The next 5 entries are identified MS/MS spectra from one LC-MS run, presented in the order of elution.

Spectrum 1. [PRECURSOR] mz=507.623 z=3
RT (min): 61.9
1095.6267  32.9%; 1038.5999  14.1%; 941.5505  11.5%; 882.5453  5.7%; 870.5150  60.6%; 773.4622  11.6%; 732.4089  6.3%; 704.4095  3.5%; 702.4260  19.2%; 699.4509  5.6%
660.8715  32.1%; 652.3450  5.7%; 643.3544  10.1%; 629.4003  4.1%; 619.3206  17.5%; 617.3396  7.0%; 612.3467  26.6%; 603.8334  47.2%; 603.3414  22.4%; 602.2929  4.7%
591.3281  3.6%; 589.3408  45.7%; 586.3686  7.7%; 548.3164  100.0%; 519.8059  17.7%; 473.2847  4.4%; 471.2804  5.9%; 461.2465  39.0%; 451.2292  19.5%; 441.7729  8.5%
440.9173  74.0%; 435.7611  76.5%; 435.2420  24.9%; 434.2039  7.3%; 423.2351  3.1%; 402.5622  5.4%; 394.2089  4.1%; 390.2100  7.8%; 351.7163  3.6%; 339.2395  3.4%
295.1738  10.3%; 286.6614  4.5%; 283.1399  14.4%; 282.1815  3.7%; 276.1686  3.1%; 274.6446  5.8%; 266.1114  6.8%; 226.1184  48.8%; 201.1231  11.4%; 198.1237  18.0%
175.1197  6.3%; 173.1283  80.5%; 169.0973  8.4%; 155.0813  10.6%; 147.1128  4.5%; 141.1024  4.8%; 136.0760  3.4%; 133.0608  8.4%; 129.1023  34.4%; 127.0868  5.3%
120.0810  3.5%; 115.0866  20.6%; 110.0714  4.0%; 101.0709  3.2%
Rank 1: SLPQGPAPAIKANTR [very strong]
Mods: none | Formula: C66H113N21O20 | Protein's organism: Saccharomyces cerevisiae
Fragment annotation:
101.07: immonium Q
127.09: internal GP-CO
141.10: internal PA-CO
155.08: internal GP
169.10: internal PA
173.13: a2
175.12: y1
198.12: internal PQ-CO
201.12: b2
226.12: internal PQ
276.17: y2
282.18: internal PAI
283.14: internal PQG
286.66: y5-NH3^2
295.17: y5^2
351.72: y6^2
390.21: y3
435.76: y8^2
440.92: y13^3
451.23: internal PQGPA
461.25: y4
471.28: y9^2
519.81: y10^2
548.32: y11^2
589.34: y5
603.34: y12-H2O^2
603.83: y12-NH3^2
612.35: y12^2
660.87: y13^2
702.43: y6
773.46: y7
870.52: y8
941.55: y9
1038.60: y10
1095.63: y11

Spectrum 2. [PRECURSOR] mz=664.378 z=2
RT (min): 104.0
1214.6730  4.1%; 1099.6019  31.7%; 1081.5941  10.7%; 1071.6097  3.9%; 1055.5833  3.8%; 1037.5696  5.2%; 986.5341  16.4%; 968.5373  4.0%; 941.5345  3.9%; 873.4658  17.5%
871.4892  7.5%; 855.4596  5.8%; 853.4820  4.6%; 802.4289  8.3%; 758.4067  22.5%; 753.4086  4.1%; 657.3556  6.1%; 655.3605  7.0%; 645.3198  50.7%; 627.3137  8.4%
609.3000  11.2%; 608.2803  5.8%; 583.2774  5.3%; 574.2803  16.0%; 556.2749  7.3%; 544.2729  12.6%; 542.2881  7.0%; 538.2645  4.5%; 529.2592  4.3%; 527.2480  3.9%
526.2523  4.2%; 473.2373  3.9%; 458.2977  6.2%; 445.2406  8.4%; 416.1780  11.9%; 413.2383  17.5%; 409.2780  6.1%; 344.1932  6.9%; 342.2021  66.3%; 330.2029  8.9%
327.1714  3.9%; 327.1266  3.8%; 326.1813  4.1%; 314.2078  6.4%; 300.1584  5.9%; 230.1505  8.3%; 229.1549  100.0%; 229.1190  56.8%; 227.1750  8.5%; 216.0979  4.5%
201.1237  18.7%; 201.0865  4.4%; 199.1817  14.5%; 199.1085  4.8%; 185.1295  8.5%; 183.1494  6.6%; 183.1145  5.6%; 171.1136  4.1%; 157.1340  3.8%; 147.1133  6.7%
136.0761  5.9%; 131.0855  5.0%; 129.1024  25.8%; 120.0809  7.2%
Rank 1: IDLLAENTKTPI [very strong]
Mods: none | Formula: C59H102N14O20 | Protein's organism: Saccharomyces cerevisiae
Fragment annotation:
157.13: internal LA-CO
171.11: internal TP-CO
185.13: internal LA
199.11: internal TP
199.18: internal LL-CO
201.09: internal AE
201.12: a2
216.10: internal NT
227.18: internal LL
229.12: b2
229.15: y2
230.15: internal TK
314.21: a3
326.18: internal NTK-H2O
330.20: y3
342.20: b3
344.19: internal NTK
413.24: internal DLLA
416.18: internal AENT
445.24: internal NTKT
458.30: y4
473.24: internal ENTK
655.36: b6
802.43: y7
855.46: y8-H2O
873.47: y8
968.54: y9-H2O
1071.61: a10
1081.59: b10-H2O
1099.60: b10
1214.67: y11

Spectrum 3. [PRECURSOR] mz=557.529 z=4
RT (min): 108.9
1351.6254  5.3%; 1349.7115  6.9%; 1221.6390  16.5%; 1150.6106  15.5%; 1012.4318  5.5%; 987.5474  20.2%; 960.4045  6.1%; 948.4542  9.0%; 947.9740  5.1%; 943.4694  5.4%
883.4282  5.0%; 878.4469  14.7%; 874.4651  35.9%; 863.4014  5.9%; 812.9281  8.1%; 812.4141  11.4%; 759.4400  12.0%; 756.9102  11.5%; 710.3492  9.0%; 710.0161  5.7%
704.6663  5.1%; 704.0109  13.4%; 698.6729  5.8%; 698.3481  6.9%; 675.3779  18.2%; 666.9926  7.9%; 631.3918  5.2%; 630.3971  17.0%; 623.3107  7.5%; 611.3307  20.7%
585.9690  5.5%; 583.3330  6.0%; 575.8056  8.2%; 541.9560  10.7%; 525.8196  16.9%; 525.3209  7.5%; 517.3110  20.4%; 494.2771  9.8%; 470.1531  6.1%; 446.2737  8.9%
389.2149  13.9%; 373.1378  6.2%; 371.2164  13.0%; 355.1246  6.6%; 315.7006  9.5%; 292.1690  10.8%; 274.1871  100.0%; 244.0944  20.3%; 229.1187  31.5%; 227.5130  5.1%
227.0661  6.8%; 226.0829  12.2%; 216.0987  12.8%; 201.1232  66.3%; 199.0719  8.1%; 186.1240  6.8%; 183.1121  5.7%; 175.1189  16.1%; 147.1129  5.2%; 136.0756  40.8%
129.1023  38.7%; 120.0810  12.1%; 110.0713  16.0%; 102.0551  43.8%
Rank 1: VENEDQYKAYLDELKDVR [very strong]
Mods: none | Formula: C97H151N25O35 | Protein's organism: Saccharomyces cerevisiae
Fragment annotation:
102.06: immonium E
136.08: immonium Y
175.12: y1
201.12: a2
216.10: internal EN-CO
226.08: internal EN-H2O
229.12: b2
244.09: internal EN
274.19: y2
315.70: y5^2
355.12: internal ENE-H2O
371.22: y6-H2O^2
373.14: internal ENE
389.21: y3
494.28: y8^2
517.31: y4
575.81: y9^2
585.97: y14^3
611.33: y10^2
630.40: y5
666.99: y16^3
675.38: y11^2
710.02: y17^3
710.35: y17^3 M+1
756.91: y12^2
759.44: y6
812.41: y13-NH3^2
874.47: y7
878.45: y14^2
987.55: y8
1150.61: y9
1221.64: y10

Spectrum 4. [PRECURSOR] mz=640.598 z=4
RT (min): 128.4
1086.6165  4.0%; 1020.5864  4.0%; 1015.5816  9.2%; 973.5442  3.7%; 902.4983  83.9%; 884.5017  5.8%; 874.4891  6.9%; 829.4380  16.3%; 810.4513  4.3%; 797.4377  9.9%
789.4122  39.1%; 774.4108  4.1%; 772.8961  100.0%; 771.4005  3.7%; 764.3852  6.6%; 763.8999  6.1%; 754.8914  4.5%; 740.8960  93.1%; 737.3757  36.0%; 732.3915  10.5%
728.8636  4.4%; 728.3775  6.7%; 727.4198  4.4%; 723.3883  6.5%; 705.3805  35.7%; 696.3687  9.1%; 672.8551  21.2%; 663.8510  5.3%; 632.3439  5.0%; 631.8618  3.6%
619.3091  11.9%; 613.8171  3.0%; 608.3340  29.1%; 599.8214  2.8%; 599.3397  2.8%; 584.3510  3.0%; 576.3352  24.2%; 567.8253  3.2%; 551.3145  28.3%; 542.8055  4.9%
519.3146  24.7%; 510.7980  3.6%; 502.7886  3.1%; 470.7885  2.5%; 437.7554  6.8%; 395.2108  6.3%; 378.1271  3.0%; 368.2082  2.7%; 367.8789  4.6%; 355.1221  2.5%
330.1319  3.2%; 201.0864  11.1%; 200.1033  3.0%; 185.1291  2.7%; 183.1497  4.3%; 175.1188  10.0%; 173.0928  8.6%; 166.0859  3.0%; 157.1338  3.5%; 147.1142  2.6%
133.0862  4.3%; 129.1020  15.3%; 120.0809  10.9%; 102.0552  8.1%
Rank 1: LGLKFDDLIAEENPIM(ox)QTALRR [strong]
Mods: oxidation on M16 | Formula: C112H187N31O35S | Protein's organism: Saccharomyces cerevisiae
Fragment annotation:
102.06: immonium E
120.08: immonium F
157.13: internal IA-CO
173.09: internal TA
175.12: y1
185.13: internal IA
201.09: internal AE
330.13: internal AEE
367.88: y9^3
378.13: internal FDD
395.21: b7^2
470.79: y8-CH4SO^2
502.79: y8^2
519.31: y9-CH4SO^2
542.81: y9-NH3^2
551.31: y9^2
599.82: b11-NH3^2
608.33: b11^2
663.85: b12-H2O^2
672.86: b12^2
705.38: y12-CH4SO^2
727.42: y6-NH3
728.38: y12-H2O^2
728.86: y12-NH3^2
737.38: y12^2
740.90: y13-CH4SO^2
764.39: y13-NH3^2
771.40: b7-H2O
772.90: y13^2
789.41: b7
797.44: y14-CH4SO^2
829.44: y14^2
902.50: b8
1015.58: b9
1086.62: b10

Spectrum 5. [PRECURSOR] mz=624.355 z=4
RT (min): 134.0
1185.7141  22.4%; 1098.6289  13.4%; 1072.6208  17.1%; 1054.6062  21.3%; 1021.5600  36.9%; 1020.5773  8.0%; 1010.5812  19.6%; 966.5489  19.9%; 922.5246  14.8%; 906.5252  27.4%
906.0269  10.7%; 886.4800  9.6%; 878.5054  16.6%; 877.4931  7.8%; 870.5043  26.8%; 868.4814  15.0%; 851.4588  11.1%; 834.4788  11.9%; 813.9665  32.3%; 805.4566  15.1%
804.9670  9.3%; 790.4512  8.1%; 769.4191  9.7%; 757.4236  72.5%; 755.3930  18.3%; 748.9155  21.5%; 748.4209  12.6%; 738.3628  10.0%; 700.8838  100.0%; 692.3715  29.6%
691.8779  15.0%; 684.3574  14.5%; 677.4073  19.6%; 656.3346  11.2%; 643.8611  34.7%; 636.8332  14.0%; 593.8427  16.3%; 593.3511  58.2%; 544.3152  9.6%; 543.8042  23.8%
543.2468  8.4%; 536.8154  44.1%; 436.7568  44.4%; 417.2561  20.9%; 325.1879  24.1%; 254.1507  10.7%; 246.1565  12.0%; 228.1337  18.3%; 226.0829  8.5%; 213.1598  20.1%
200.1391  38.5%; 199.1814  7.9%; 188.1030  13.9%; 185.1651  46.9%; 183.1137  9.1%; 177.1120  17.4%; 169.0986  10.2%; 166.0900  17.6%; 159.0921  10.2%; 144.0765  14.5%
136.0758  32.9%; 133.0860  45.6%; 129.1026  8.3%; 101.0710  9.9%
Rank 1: VILDNEALLLNTVVDARIDGRGK [strong]
Mods: none | Formula: C108H188N32O35 | Protein's organism: Saccharomyces cerevisiae
Fragment annotation:
129.10: y1-H2O
185.17: a2
200.14: internal LN-CO
213.16: b2
228.13: internal LN
417.26: y4
436.76: y8^2
543.80: y10^2
643.86: y12^2
684.36: b6
691.88: y13-H2O^2
692.37: y13-NH3^2
700.88: y13^2
738.36: b7-NH3
748.42: y14-H2O^2
748.92: y14-NH3^2
755.39: b7
757.42: y14^2
804.97: y15-H2O^2
805.46: y15-NH3^2
813.97: y15^2
868.48: b8
870.50: y16^2
906.03: y17^2

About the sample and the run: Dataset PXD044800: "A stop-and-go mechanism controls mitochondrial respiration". This one is from Saccharomyces cerevisiae. Sample details: material: mitochondria. enzyme=trypsin. Instrument used: Orbitrap Exploris 480.